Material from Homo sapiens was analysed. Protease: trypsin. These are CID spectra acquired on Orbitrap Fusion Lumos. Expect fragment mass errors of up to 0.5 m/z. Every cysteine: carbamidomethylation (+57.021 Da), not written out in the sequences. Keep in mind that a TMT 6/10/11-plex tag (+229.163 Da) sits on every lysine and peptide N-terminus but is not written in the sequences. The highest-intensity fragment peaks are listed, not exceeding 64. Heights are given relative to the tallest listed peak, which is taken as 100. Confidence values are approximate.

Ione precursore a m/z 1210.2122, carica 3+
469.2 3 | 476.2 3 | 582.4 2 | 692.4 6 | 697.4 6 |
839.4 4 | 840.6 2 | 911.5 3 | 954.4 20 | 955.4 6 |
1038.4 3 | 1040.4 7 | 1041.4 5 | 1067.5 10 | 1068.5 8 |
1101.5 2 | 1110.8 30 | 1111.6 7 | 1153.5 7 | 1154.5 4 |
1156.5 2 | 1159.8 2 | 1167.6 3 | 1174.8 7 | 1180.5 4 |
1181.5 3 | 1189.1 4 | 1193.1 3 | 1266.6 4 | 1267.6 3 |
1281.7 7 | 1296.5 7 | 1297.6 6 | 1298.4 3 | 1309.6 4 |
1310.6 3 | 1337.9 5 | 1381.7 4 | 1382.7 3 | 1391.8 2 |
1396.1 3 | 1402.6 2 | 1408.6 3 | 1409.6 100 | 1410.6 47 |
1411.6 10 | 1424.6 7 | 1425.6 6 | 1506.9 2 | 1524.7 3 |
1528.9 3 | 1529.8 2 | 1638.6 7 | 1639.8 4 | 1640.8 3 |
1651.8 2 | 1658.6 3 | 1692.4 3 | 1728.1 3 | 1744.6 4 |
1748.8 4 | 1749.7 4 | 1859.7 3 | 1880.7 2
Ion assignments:
ion	m/z
y4	476.2
y6	692.4
y7	839.4
y7+i	840.6
y8	954.4
y8+i	955.4
b6	1038.4
y9	1067.5
y9+i	1068.5
y19-H2O^2	1101.5
y19^2	1110.8
b7	1167.6
y10	1180.5
y10+i	1181.5
b19^2	1281.7
b8	1296.5
b8+i	1297.6
y11	1309.6
y11+i	1310.6
b9	1409.6
b9+i	1410.6
y12	1424.6
y12+i	1425.6
b23-H2O^2	1524.7
y14	1638.6
y14+i	1639.8
b26^2	1692.4
b12	1748.8
b12+i	1749.7
Call: LYDCQEEEIPELEIDVDELLDM(+15.99)ESDDAR
How sure: high
Mods: oxidation on M22
Formula: C149[13C]4H239N34[15N]O62S2
Mass error: -0.6 ppm
Intensity explained: 71%
Backbone bonds with an ion: 15 of 27
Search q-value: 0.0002
Protein: Protein phosphatase 1 regulatory subunit 14B (PPP1R14B, Q96C90)
Position in protein: 82-109
Residues the ladder does not order: L1-E6, P10-L12, E13-I14, D15-V16, E23-S24, A27-R28